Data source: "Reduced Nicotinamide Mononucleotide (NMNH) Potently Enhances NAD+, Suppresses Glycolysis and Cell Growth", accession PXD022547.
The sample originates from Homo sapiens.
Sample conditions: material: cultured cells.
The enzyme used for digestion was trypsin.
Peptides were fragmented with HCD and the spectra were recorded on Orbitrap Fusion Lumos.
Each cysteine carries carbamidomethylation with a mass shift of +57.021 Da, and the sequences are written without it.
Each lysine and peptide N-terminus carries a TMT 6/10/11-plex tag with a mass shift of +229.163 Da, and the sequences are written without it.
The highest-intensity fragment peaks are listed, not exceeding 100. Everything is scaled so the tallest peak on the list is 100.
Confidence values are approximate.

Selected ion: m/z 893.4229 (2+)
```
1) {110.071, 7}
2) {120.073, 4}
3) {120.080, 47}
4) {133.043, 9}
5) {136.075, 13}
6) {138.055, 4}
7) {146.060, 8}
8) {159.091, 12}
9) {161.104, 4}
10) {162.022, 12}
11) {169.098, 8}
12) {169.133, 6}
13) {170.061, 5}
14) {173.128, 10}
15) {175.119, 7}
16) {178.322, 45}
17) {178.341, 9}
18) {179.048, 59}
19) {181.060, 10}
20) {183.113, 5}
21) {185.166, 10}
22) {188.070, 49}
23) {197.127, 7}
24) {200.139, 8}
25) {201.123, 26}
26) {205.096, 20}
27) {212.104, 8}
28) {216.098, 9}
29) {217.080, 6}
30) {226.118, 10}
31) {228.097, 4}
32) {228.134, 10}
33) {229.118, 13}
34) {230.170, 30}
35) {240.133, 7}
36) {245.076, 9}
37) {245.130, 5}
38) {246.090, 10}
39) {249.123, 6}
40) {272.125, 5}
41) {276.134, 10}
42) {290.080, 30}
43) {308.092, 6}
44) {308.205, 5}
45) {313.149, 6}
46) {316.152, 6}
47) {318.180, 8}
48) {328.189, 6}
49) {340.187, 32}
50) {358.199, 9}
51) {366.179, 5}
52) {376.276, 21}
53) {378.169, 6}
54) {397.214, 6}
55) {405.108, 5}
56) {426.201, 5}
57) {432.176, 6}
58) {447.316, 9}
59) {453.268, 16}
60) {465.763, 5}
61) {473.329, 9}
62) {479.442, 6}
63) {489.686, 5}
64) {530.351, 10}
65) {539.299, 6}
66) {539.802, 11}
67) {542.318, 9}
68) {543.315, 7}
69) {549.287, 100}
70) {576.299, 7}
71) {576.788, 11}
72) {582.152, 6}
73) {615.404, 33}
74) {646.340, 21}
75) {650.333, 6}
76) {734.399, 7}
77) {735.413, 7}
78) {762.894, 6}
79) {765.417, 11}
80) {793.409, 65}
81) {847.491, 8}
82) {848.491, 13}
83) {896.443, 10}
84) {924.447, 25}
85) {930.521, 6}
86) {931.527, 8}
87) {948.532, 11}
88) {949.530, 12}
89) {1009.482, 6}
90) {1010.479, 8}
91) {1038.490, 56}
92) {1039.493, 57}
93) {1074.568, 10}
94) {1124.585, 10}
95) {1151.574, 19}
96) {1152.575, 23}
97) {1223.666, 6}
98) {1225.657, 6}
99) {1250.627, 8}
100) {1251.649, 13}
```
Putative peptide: GFDPFMNLVIDEC, probability 0.99
Share of listed intensity explained: 41%; Bond coverage: 8 of 12; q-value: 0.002; Precursor neutral mass: 1784.831 Da; Residues the ladder does not order: G1-D3, V9-D11
Peak labels:
m/z 179.048: y1
m/z 308.092: y2
m/z 549.287: b3
m/z 646.340: b4
m/z 793.409: b5
m/z 924.447: b6
m/z 1038.490: b7
m/z 1151.574: b8
m/z 290.080: y2-H2O
m/z 405.108: y3-H2O
m/z 765.417: a5
m/z 328.189: int. VID
m/z 120.080: immonium F
m/z 133.043: immonium C(cam)
m/z 230.170: tag ion
m/z 1039.493: b7 M+1
m/z 1152.575: b8 M+1